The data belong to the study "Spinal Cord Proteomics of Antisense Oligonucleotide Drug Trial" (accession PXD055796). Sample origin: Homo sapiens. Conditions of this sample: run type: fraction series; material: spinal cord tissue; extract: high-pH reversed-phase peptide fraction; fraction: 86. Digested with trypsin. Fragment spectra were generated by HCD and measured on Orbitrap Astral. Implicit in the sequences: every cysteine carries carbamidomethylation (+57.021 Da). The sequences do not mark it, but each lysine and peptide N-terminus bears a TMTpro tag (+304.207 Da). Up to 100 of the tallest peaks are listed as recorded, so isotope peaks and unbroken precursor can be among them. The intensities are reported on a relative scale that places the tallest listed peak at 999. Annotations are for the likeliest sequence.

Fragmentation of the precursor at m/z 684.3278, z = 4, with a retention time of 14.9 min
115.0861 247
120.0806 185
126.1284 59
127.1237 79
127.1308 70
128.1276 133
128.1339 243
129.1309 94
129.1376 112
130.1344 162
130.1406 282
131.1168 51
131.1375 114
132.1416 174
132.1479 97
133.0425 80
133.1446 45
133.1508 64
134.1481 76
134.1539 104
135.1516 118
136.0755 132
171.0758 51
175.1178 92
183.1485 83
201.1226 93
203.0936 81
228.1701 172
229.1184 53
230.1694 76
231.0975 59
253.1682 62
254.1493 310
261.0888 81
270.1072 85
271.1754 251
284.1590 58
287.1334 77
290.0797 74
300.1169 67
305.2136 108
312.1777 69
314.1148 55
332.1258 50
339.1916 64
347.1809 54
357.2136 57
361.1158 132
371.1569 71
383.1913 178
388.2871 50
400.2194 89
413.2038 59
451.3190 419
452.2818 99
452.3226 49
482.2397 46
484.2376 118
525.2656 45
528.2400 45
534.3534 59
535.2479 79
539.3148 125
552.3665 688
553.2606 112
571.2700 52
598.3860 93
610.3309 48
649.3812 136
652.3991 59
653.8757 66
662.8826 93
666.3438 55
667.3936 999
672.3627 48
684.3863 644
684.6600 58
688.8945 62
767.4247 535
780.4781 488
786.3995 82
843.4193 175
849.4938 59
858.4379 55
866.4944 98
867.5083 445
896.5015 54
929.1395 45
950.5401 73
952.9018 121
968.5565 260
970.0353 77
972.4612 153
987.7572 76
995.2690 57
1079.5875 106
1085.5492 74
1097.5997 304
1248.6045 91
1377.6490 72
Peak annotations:
120.0806 imm(F)
126.1284 reporter ion
127.1237 reporter ion
127.1308 reporter ion
128.1276 reporter ion
128.1339 reporter ion
129.1309 reporter ion
129.1376 reporter ion
130.1344 reporter ion
130.1406 reporter ion
131.1375 reporter ion
132.1416 reporter ion
132.1479 reporter ion
133.0425 imm(C(cam))
133.1446 reporter ion
133.1508 reporter ion
134.1481 reporter ion
134.1539 reporter ion
135.1516 reporter ion
136.0755 imm(Y)
175.1178 y1
305.2136 intact tag
312.1777 y2
452.2818 b1
539.3148 b2
652.3991 b3
672.3627 y5
767.4247 b4
786.3995 y6
843.4193 y7
866.4944 b5
972.4612 y8
1085.5492 y9
1248.6045 y10
1377.6490 y11
Candidate peptides:
#1 FSLDVCEAMEYLEGNNFVHR (prob. 99%)
Modifications: only the fixed ones | Elemental formula: C114[13C]7H181N29[15N]2O37S2 | Calculated mass: 2733.2852 Da | Mass error: -1.1 ppm | Matched intensity: 32% | Cleavages seen: 14 of 19 | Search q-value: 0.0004 | From protein: Tyrosine-protein kinase CSK (CSK, P41240) | Protein's organism: Homo sapiens | Measured neutral mass: 2733.282 Da | Order not shown by the fragments: C6-M9, N16-V18